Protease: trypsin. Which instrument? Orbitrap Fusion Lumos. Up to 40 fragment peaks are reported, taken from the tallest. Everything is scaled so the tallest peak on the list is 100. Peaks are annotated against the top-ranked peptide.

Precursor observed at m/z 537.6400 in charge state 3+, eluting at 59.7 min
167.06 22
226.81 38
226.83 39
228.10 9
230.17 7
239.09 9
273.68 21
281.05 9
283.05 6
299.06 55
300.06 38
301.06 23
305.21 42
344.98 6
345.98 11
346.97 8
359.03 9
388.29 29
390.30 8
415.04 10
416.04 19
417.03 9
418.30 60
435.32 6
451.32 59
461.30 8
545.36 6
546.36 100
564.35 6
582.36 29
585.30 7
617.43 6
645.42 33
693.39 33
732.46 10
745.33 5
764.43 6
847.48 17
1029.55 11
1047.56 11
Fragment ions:
451.32: y1
582.36: y2
693.39: y3
764.43: y4
418.30: b1
546.36: b2
645.42: b3
732.46: b4
847.48: b5
1029.55: b7
564.35: y2-18
390.30: a1
617.43: a3
305.21: intact tag
Putative peptide: (+304.21)-IQVSDAE(-18.01)MK(+304.21)
Confidence: fairly high, 90%
Calculated mass: 1609.8995 Da
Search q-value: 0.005
Source protein: peptidylprolyl isomerase (ppiD, Q6MRQ5)
Location: 106-114
Neutral mass: 1609.898 Da
Order not shown by the fragments: none